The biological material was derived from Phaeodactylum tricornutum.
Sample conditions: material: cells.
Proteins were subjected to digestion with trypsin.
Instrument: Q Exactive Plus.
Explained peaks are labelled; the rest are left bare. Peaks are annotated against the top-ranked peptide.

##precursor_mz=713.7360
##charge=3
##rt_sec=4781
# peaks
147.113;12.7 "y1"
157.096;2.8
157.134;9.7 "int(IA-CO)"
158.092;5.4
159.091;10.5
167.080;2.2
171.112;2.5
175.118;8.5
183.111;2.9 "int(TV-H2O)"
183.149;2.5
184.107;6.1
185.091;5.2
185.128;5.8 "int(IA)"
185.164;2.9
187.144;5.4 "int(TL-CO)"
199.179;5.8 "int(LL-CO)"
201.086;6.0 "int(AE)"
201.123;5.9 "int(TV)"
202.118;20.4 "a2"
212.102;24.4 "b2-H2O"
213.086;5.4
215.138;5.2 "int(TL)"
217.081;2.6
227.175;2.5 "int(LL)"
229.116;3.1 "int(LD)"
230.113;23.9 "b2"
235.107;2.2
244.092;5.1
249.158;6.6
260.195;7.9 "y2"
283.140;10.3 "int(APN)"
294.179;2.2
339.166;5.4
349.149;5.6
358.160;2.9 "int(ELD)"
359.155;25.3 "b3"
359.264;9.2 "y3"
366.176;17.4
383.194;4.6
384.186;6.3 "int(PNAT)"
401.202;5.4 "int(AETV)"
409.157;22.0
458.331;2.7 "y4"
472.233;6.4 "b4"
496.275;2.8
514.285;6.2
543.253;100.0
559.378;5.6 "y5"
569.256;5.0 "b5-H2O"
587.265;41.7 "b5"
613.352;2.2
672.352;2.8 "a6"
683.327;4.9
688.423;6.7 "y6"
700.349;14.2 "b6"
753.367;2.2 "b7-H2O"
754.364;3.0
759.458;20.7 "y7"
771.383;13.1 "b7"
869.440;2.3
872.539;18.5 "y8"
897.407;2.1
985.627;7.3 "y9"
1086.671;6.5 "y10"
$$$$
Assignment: (cam)-TAELDIAPNATLLAETVVLK (moderate)
Measured neutral mass: 2138.186 Da